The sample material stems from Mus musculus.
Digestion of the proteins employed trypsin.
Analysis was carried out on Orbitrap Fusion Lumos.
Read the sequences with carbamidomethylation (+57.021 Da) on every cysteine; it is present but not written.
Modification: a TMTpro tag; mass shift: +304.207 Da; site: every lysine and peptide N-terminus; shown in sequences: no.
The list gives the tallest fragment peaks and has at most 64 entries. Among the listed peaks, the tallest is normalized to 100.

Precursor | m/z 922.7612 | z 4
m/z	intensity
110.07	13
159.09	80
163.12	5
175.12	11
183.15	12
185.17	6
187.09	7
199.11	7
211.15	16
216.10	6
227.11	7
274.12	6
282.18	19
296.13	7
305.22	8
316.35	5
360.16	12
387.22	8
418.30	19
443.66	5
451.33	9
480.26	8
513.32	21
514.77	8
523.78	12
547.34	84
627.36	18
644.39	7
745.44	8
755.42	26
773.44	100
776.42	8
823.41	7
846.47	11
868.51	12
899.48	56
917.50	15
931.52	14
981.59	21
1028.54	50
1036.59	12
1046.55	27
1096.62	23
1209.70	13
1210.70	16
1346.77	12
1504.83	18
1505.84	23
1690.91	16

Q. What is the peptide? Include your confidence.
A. IEPEWSIVSGNTPIAVWGTHLDLIQNPQIR (0.90)

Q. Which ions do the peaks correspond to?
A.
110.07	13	immonium H
159.09	80	immonium W
163.12	5	?
175.12	11	y1
183.15	12	int PI-CO
185.17	6	?
187.09	7	?
199.11	7	int TP
211.15	16	int PI
216.10	6	?
227.11	7	int EP
274.12	6	?
282.18	19	int PIA
296.13	7	?
305.22	8	whole tag
316.35	5	?
360.16	12	int SGNT
387.22	8	int SIVS
418.30	19	b1
443.66	5	?
451.33	9	?
480.26	8	?
513.32	21	y4
514.77	8	?
523.78	12	?
547.34	84	b2
627.36	18	y5
644.39	7	b3
745.44	8	a4
755.42	26	y6
773.44	100	b4
776.42	8	?
823.41	7	?
846.47	11	?
868.51	12	y7
899.48	56	?
917.50	15	?
931.52	14	?
981.59	21	y8
1028.54	50	b6-H2O
1036.59	12	?
1046.55	27	b6
1096.62	23	y9
1209.70	13	y10
1210.70	16	y10 13C
1346.77	12	y11
1504.83	18	y13
1505.84	23	y13 13C
1690.91	16	y14

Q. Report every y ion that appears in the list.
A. y1, y4, y5, y6, y7, y8, y9, y10, y11, y13 and y14.

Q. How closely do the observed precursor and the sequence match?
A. From the calculated m/z, 922.7509, an error of +11.2 ppm follows.

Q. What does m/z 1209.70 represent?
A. The peak at m/z 1209.70 belongs to y10, i.e. the last 10 residues (LDLIQNPQIR), charge 1+.